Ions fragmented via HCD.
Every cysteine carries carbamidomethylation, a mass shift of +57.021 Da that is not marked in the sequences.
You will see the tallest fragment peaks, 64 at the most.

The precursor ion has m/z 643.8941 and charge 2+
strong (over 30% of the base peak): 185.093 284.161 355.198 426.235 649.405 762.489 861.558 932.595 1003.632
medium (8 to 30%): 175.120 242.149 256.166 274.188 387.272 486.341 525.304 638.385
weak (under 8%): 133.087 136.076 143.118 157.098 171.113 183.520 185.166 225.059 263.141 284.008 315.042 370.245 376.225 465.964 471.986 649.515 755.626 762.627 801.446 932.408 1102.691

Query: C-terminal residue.
R, that is, arginine.

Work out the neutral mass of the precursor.
Taking the proton mass 1.00728 off the m/z and then multiplying by 2 gives 1285.774 Da.

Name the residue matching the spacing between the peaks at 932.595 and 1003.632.
They sit 71.037 apart, and that matches alanine (A) (residue mass 71.037).

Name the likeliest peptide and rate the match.
1. (+42.01)-AAVAAVLYVIVR, probability 99%

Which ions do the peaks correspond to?
175.120 -> y1; 274.188 -> y2; 387.272 -> y3; 486.341 -> y4; 649.405 -> y5; 762.489 -> y6; 861.558 -> y7; 932.595 -> y8; 1003.632 -> y9; 1102.691 -> y10; 185.093 -> b2; 284.161 -> b3; 355.198 -> b4; 426.235 -> b5; 525.304 -> b6; 638.385 -> b7; 801.446 -> b8; 370.245 -> y3-NH3; 157.098 -> a2; 256.166 -> a3; 143.118 -> int AV-CO; 171.113 -> int AV; 242.149 -> int AVA; 263.141 -> int YV; 376.225 -> int VLY; 136.076 -> imm. Y

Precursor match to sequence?
Expected m/z 643.8952; deviation -1.7 ppm.

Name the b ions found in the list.
b2, b3, b4, b5, b6, b7 and b8.